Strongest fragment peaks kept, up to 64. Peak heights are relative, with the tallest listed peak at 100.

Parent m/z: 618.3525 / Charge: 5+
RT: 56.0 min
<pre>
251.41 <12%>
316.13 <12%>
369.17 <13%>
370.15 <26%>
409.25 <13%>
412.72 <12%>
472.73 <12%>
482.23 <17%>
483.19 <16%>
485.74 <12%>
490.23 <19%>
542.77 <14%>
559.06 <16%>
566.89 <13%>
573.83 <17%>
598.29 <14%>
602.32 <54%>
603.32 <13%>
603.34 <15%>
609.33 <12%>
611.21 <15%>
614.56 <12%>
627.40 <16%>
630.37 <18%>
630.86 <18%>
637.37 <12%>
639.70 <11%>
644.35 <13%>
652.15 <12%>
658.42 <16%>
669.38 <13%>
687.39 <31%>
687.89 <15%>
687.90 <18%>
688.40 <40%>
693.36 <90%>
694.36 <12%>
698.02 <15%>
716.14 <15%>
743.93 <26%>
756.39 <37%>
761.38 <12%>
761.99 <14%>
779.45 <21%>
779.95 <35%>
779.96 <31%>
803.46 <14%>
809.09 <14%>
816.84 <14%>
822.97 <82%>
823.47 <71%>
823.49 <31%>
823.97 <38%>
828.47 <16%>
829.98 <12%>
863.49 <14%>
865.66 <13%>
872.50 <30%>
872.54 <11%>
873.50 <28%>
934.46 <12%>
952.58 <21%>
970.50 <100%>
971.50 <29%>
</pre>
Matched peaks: 482.23 y4, 693.36 y7 +PGG, 573.83 y11^2+, 687.39 y13^2+ +NL, 743.93 y14^2+ +L, 779.95 y15^2+ +A, 822.97 y16^2+ +S, 872.50 y17^2+ +V, 602.32 b5, 756.39 b7 +PG, 970.50 b9 +VD, 485.74 b9^2+, 603.32 b5 iso1, 694.36 y7 iso1
Proposed peptide: AFRNLPGVDINFVSALNLLRLAPGGHIGR (99%)
Chemical formula: C140H227N43O36 | Monoisotopic mass: 3086.7254 Da | Matched intensity: 38% | Bonds covered: 11 of 28 | Order not fixed by the main ion series: A1-L5, P6-G7, V8-D9, I10-F12, N17-L18, L19-A22, P23-G25, H26-R29

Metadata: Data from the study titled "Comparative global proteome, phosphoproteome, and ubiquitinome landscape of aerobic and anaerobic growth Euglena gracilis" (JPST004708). Biological source: Euglena gracilis. Conditions of this sample: strain: NIES-48; material: cells; treatment: aerobic; medium: nitrogen-free modified Cramer-Myers medium pH 3.5; extract: K-epsilon-GG ubiquitin remnant peptide enrichment; method: timsTOF HT, 60 min gradient, DDA. The protease here was trypsin. MS2 resolution: low (0.5 m/z tolerance).